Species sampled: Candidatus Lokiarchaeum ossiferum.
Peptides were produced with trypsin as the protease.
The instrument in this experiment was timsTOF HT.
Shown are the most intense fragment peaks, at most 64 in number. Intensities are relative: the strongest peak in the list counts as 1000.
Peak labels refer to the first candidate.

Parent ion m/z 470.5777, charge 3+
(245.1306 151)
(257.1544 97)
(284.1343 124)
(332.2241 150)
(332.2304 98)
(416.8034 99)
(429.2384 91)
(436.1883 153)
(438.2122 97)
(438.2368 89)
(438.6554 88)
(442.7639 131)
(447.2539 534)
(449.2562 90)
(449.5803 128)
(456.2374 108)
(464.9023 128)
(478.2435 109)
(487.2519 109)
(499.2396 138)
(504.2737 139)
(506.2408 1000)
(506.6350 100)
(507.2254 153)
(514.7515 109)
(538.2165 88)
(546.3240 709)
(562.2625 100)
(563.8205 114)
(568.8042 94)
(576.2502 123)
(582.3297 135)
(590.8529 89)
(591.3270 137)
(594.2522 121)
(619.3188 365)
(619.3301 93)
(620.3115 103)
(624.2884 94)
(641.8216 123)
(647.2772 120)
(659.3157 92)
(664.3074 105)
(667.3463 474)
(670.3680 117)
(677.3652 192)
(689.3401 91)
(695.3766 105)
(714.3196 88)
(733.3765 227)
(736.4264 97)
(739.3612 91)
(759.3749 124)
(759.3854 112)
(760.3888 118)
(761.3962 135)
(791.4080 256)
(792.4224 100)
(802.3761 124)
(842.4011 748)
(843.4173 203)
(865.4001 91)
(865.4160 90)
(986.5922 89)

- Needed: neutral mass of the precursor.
  1408.711 Da [(m/z − 1.00728) × 3].

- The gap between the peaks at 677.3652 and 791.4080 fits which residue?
  Difference 114.0428, in line with asparagine (N) (residue mass 114.0429).

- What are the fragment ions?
  332.2304 -> y3; 429.2384 -> y4-H2O; 447.2539 -> y4; 464.9023 -> p-NH3+++; 478.2435 -> a4; 506.2408 -> b4; 546.3240 -> y5; 591.3270 -> a5; 619.3188 -> b5; 677.3652 -> y6; 733.3765 -> b6; 791.4080 -> y7

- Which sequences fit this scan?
  RM[Oxidation]TTINMVDGKK, probability 99%

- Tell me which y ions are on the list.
  y3, y4, y5, y6 and y7.

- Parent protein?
  Potassium-transporting ATPase ATP-binding subunit (NEF87_001576, A0ABY6HPD0), residues 474 to 485.

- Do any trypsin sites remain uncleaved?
  After R1 and K11; 2 in total.